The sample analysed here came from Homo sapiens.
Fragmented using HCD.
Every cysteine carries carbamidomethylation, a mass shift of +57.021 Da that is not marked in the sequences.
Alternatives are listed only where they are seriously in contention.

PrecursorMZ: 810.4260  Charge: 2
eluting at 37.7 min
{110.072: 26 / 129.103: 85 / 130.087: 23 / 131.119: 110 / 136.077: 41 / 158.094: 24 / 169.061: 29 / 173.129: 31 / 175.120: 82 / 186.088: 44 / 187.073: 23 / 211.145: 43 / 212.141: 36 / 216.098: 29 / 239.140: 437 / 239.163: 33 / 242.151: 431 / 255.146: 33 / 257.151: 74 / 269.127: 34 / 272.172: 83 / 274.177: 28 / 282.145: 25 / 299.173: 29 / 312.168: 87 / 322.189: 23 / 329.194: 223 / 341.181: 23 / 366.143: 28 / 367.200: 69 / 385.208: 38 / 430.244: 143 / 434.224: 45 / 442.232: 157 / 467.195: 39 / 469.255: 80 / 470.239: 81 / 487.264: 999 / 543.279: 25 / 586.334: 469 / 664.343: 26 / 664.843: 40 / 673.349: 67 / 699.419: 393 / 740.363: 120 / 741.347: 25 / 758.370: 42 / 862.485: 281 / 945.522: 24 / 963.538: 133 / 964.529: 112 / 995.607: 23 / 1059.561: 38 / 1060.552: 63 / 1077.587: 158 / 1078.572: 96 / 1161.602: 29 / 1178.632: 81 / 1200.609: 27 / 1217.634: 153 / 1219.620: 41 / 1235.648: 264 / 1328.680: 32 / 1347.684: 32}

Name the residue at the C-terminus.
Arginine, written R.

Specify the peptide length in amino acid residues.
The peptide has 15 residues.

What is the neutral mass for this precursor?
Multiplying (m/z − 1.00728) by 2 gives a neutral mass of 1618.837 Da.

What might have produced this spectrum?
{"(+42.01)-TLQGTNTYLVGTGPR": "confident, 99%"}

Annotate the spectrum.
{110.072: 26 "unknown" / 129.103: 85 "unknown" / 130.087: 23 "unknown" / 131.119: 110 "unknown" / 136.077: 41 "imm(Y)" / 158.094: 24 "y1-NH3+" / 169.061: 29 "unknown" / 173.129: 31 "unknown" / 175.120: 82 "y1+" / 186.088: 44 "QG internal" / 187.073: 23 "unknown" / 211.145: 43 "unknown" / 212.141: 36 "unknown" / 216.098: 29 "TN internal" / 239.140: 437 "b2-H2O+" / 239.163: 33 "unknown" / 242.151: 431 "LQ internal" / 255.146: 33 "y2-NH3+" / 257.151: 74 "b2+" / 269.127: 34 "unknown" / 272.172: 83 "y2+" / 274.177: 28 "unknown" / 282.145: 25 "unknown" / 299.173: 29 "LQG internal" / 312.168: 87 "y3-NH3+" / 322.189: 23 "unknown" / 329.194: 223 "y3+" / 341.181: 23 "unknown" / 366.143: 28 "unknown" / 367.200: 69 "b3-H2O+" / 385.208: 38 "b3+" / 430.244: 143 "y4+" / 434.224: 45 "unknown" / 442.232: 157 "b4+" / 467.195: 39 "unknown" / 469.255: 80 "y5-H2O+" / 470.239: 81 "y5-NH3+" / 487.264: 999 "y5+" / 543.279: 25 "b5+" / 586.334: 469 "y6+" / 664.343: 26 "unknown" / 664.843: 40 "unknown" / 673.349: 67 "y13-H2O++" / 699.419: 393 "y7+" / 740.363: 120 "b7-H2O+" / 741.347: 25 "b7-NH3+" / 758.370: 42 "b7+" / 862.485: 281 "y8+" / 945.522: 24 "y9-H2O+" / 963.538: 133 "y9+" / 964.529: 112 "unknown" / 995.607: 23 "unknown" / 1059.561: 38 "y10-H2O+" / 1060.552: 63 "y10-NH3+" / 1077.587: 158 "y10+" / 1078.572: 96 "unknown" / 1161.602: 29 "y11-NH3+" / 1178.632: 81 "y11+" / 1200.609: 27 "unknown" / 1217.634: 153 "y12-H2O+" / 1219.620: 41 "unknown" / 1235.648: 264 "y12+" / 1328.680: 32 "unknown" / 1347.684: 32 "unknown"}

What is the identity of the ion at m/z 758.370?
The peak at m/z 758.370 belongs to b7+, i.e. the first 7 residues (TLQGTNT), charge 1+.

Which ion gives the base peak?
That's y5+ at m/z 487.264, in other words the last 5 residues (GTGPR), charge 1+.